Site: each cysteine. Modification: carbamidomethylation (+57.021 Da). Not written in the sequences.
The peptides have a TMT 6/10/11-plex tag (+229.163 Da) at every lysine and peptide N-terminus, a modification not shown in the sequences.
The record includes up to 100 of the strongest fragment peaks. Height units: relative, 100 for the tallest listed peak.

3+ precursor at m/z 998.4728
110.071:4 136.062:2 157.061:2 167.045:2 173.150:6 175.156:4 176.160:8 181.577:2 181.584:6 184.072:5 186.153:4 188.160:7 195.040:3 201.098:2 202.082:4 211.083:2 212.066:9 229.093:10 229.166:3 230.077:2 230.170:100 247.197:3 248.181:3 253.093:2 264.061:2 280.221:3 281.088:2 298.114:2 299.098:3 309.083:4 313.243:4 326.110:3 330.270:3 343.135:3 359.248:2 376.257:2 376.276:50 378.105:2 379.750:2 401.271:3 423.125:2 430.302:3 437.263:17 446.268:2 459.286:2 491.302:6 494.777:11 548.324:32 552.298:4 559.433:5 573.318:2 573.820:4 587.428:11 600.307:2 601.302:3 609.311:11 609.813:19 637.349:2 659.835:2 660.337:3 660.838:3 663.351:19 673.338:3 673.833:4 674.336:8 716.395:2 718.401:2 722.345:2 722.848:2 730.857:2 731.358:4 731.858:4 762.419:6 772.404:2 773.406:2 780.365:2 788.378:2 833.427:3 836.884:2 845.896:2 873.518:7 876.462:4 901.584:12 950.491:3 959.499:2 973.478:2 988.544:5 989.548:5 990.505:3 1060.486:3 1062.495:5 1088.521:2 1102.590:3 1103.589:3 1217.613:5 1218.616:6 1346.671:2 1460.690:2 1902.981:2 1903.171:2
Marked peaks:
mz,ion
230.17,intact tag
343.14,internal-NNN
359.25,y1-NH3
376.28,y1
379.75,b3 2+
437.26,b4 2+
491.30,y2
494.78,b5 2+
548.32,y3
559.43,a1
587.43,b1
600.31,b7-H2O 2+
609.31,b7 2+
663.35,y4
673.83,b8 2+
722.35,b9-NH3 2+
722.85,b9-NH3 2+ iso1
730.86,b9 2+
731.36,b9 2+ iso1
731.86,b9 2+ iso2
762.42,y5
873.52,b4
876.46,y6
973.48,y7-NH3
988.54,b5
989.55,b5 iso1
990.51,y7
1102.59,b6
1103.59,b6 iso1
1217.61,b7
1218.62,b7 iso1
1460.69,b9
Rank 1: KGNDDNDENNNNSNNNVDGDK
How sure: near certain
Share of listed intensity explained: 58%
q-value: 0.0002
Organism: Plasmodium falciparum
Residues the ladder does not order: G2-N3, N10-N14

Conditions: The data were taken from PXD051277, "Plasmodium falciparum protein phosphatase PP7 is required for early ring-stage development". Sample origin: Plasmodium falciparum 3D7. enzyme=trypsin. These are HCD spectra acquired on Orbitrap Eclipse.